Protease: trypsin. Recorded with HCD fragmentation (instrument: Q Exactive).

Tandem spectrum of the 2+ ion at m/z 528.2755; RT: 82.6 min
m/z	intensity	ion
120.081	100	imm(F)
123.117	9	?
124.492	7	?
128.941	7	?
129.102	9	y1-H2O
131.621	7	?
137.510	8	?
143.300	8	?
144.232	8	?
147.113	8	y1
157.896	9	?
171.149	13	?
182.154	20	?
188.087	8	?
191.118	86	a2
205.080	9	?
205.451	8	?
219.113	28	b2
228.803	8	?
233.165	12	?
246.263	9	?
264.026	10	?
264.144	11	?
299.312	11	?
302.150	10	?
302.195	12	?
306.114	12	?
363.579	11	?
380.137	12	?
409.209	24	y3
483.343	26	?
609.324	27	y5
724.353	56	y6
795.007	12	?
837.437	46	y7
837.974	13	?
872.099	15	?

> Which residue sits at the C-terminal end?
Lysine, i.e. K.

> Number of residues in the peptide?
Peptide length = 9 residues.

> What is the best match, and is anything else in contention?
AFLDSIFDK
ID confidence: 99%

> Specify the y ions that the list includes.
y1, y3, y5, y6 and y7.